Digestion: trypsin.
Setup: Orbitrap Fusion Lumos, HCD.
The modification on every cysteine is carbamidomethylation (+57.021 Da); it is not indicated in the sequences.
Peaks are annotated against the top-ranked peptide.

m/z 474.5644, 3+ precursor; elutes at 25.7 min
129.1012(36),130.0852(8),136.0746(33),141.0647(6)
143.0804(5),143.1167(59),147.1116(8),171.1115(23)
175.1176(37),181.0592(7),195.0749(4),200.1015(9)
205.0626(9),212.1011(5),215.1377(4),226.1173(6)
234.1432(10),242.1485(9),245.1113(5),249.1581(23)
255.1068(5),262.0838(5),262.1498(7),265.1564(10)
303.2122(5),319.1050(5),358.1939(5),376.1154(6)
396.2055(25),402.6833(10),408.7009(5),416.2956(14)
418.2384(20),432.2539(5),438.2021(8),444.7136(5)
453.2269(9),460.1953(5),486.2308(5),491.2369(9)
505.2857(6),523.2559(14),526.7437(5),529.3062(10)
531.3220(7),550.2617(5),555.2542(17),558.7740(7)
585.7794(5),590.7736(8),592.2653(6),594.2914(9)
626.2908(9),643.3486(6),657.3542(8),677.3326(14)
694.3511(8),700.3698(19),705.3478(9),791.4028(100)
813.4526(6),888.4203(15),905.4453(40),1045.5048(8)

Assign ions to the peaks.
175.1176 y1 | 303.2122 y2 | 416.2956 y3 | 531.3220 y4 | 694.3511 y5 | 791.4028 y6 | 396.2055 y6++ | 905.4453 y7 | 453.2269 y7++ | 526.7437 y8++ | 555.2542 y9++ | 590.7736 y10++ | 626.2908 y11++ | 171.1115 b2 | 242.1485 b3 | 888.4203 y7-NH3 | 444.7136 y7-NH3++ | 1045.5048 y9-CH4SO | 523.2559 y9-CH4SO++ | 558.7740 y10-CH4SO++ | 594.2914 y11-CH4SO++ | 143.1167 a2 | 143.0804 int AA | 200.1015 int AAG | 205.0626 int GM[Oxidation] | 212.1011 int NP | 262.0838 int M[Oxidation]N | 319.1050 int GM[Oxidation]N | 376.1154 int PM[Dioxidation]D

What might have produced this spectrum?
AVAAGM[Oxidation]NPM[Dioxidation]DLKR (fairly high)